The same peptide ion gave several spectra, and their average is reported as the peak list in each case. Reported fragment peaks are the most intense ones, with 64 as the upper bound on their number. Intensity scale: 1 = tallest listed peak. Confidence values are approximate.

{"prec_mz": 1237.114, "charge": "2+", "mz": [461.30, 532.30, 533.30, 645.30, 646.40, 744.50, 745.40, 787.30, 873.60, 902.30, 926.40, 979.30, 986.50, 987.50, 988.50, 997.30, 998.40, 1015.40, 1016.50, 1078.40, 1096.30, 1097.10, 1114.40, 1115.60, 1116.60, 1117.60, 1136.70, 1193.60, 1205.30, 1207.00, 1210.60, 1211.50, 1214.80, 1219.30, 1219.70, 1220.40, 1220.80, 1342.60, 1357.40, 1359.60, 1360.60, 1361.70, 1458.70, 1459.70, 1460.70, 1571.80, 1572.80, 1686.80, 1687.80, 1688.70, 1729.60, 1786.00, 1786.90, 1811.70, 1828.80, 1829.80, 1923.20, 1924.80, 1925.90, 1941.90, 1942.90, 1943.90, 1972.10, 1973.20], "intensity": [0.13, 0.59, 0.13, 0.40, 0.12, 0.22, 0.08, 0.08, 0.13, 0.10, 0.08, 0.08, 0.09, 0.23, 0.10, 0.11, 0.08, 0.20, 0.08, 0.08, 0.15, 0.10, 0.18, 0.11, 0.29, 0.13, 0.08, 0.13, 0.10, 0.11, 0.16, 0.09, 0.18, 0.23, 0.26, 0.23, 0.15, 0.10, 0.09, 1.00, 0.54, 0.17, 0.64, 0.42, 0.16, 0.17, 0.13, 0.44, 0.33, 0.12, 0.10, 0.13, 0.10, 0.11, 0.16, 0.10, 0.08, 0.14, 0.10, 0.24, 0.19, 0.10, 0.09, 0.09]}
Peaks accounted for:
461.30  y4
532.30  y5 +A
645.30  y6 +I
744.50  y7 +V
873.60  y8 +E
987.50  y9 +N
1116.60  y10 +E
1359.60  y12 +NE
1458.70  y13 +V
1571.80  y14 +I
1686.80  y15 +D
1786.00  y16 +V
986.50  y17 2+ +W
787.30  b7
902.30  b8 +D
1015.40  b9 +I
1828.80  b16
1941.90  b17 +I
1342.60  y12-NH3
1210.60  b11-H2O
1924.80  b17-NH3
533.30  y5 isotope
646.40  y6 isotope
745.40  y7 isotope
988.50  y9 isotope
1016.50  b9 isotope
1117.60  y10 isotope
1211.50  b11-H2O isotope
1360.60  y12 isotope
1459.70  y13 isotope
1572.80  y14 isotope
1687.80  y15 isotope
1786.90  y16 isotope
1829.80  b16 isotope
1925.90  b17-NH3 isotope
1942.90  b17 isotope
Potential peptides:
1) LASTEWVDIVNEENEVIAQASR	99%
Modifications: none
Explained intensity: 70%
Bond coverage: 13 of 21
From protein: Uncharacterized Nudix hydrolase YfcD (yfcD, P65556)
Location: 6-27
Organism: Escherichia coli
Stretches of unproven order: L1-E5, N11-E12, Q19-R22

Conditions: Source organism: Escherichia coli. Dissociation method: CID. The fragment scans are low resolution (about ±0.5 m/z).